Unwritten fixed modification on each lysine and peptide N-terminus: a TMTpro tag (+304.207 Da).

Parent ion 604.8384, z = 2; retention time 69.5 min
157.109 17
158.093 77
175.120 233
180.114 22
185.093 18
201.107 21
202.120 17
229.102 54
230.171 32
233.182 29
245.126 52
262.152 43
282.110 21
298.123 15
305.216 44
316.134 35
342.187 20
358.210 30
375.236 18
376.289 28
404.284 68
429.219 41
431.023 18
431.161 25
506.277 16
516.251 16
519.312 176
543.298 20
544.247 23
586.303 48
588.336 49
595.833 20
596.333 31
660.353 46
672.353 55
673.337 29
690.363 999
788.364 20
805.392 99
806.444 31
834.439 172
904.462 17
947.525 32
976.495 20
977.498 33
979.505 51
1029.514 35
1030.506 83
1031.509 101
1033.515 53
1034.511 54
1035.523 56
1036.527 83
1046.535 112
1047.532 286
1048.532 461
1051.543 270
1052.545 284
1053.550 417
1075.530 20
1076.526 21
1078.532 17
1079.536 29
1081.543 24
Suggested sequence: VDSPMLSR
Confidence: 99%
Competing matches: none found
Modifications: only the fixed ones | Formula: C45[13C]7H90N12[15N]2O16S | Calculated monoisotopic mass: 1207.6555 Da | Share of listed intensity explained: 48% | Bond coverage: 6 of 7 | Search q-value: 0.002 | Protein match: Serine/threonine-protein kinase BRSK1 (Brsk1, Q5RJI5) | Taxon: Mus musculus
Fragment ions: 157.11 -> y1-H2O; 158.09 -> y1-NH3; 175.12 -> y1; 185.09 -> int(SP); 201.11 -> int(PM-CO); 229.10 -> int(PM); 245.13 -> y2-NH3; 262.15 -> y2; 298.12 -> int(SPM-H2O); 305.22 -> whole tag; 316.13 -> int(SPM); 342.19 -> int(PML); 358.21 -> y3-NH3; 375.24 -> y3; 376.29 -> a1; 404.28 -> b1; 429.22 -> int(SPML); 431.16 -> int(DSPM); 506.28 -> y4; 519.31 -> b2; 586.30 -> y5-NH3; 588.34 -> b3-H2O; 595.83 -> prec-H2O++; 672.35 -> y6-H2O; 673.34 -> y6-NH3; 690.36 -> y6; 788.36 -> y7-NH3; 805.39 -> y7; 806.44 -> a5; 834.44 -> b5; 947.53 -> b6

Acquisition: The biological source of the sample is Mus musculus. Hippocampal tissue fractions run on short gels, in-gel trypsin digestion, TMT18-plex labelling, pooled, basic pH RP fractionation, nano C18 90 min gradient LC-MS/MS on Orbitrap Exploris 480, data-dependent HCD. Conditions of this sample: run type: fraction series; material: hippocampus; fraction: 40. The peptides come from proteins digested with trypsin. Spectra were recorded on Orbitrap Exploris 480 using HCD fragmentation.